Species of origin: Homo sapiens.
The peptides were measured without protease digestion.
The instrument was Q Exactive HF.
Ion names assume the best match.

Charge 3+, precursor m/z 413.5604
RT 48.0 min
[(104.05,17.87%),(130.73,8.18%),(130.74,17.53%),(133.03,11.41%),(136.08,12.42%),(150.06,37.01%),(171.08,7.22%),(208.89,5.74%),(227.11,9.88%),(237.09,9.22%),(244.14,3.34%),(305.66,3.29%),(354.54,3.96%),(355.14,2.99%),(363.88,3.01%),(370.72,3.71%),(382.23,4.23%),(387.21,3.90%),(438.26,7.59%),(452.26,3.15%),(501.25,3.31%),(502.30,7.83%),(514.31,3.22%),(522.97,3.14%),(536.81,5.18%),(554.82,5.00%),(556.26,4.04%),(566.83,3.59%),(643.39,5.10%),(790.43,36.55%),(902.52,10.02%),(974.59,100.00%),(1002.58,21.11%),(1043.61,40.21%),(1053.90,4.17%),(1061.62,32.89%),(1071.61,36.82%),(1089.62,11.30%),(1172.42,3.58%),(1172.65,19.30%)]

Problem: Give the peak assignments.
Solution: 150.06 = y1+; 237.09 = y2+; 244.14 = b2+; 790.43 = b6+; 452.26 = b7++; 1002.58 = b8+; 1089.62 = b9+; 227.11 = b2-NH3+; 387.21 = b6-NH3++; 1071.61 = b9-H2O+; 536.81 = b9-NH3++; 974.59 = a8+; 1061.62 = a9+; 104.05 = immonium M

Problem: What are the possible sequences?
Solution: SRFKDRIVSM, confident